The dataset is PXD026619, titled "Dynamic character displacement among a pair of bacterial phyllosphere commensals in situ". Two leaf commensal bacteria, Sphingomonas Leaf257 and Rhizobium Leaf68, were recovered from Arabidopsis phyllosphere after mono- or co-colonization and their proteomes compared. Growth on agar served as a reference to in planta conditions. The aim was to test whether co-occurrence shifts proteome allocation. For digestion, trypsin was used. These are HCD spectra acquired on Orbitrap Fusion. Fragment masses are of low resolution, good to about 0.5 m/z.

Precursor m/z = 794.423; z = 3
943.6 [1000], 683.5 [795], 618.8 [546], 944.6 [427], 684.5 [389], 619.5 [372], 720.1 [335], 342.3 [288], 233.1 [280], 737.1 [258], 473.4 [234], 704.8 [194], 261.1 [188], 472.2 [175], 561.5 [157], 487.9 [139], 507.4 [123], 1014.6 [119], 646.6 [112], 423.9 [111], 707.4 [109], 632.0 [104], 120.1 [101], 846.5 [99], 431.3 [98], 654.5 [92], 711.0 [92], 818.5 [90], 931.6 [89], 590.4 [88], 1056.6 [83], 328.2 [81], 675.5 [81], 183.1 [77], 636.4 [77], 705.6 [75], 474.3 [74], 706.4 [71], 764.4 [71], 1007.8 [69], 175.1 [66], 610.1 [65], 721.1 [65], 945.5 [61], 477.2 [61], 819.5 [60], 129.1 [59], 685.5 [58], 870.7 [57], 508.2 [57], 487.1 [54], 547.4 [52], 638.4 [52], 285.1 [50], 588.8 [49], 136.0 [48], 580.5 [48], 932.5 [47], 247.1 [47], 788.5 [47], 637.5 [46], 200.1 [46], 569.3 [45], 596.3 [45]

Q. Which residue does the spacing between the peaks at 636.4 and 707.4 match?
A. The separation is 71.0, consistent with alanine (A) at residue mass 71.0.

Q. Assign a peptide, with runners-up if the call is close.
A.
* AKHGLEAGPLFDMAPYPINAIR - near certain

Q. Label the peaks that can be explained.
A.
  120.1 F immonium
  136.0 Y immonium
  175.1 y1
  183.1 b2-NH3
  200.1 b2
  342.3 y3-NH3 or y6++
  423.9 y7++
  431.3 b9++
  472.2 y8++
  473.4 y4
  474.3 y4 M+1
  487.9 b10++
  507.4 b5
  508.2 b5 M+1
  561.5 b11++
  618.8 b12++
  636.4 b6
  675.5 b13-H2O++
  683.5 y6
  704.8 y12++
  707.4 b7
  711.0 b14-H2O++
  720.1 b14++
  764.4 b8
  846.5 y7
  943.6 y8
  944.6 y8 M+1
  1014.6 y9

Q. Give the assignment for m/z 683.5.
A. What appears at m/z 683.5 is y6, namely the last 6 residues (PINAIR), charge 1+.